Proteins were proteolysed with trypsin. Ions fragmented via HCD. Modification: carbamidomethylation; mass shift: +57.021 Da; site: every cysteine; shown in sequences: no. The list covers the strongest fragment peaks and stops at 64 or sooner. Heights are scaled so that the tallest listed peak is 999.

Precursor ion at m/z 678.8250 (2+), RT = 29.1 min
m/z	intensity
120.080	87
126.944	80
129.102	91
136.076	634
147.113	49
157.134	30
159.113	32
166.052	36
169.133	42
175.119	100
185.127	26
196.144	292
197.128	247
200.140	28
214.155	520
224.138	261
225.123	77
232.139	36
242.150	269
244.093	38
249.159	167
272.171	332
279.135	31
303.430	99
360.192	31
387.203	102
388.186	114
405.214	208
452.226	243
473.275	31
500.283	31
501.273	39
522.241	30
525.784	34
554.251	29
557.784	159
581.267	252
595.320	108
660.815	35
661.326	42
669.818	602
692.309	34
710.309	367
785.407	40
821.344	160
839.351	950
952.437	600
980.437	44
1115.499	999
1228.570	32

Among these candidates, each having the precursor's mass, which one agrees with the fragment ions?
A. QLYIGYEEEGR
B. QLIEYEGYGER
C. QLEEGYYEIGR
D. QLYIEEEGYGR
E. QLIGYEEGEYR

D, i.e. QLYIEEEGYGR. The matched b and y ions number 8 for A, 6 for B, 5 for C, 11 for D and 4 for E.

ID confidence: 99%
What each peak is: 175.12 (y1) | 232.14 (y2) | 452.23 (y4) | 581.27 (y5) | 710.31 (y6) | 839.35 (y7) | 952.44 (y8) | 1115.50 (y9) | 1228.57 (y10) | 242.15 (b2) | 405.21 (b3) | 821.34 (y7-H2O) | 224.14 (b2-H2O) | 225.12 (b2-NH3) | 387.20 (b3-H2O) | 388.19 (b3-NH3) | 500.28 (b4-H2O) | 501.27 (b4-NH3) | 214.16 (a2) | 669.82 (precursor-H2O^2) | 136.08 (imm(Y))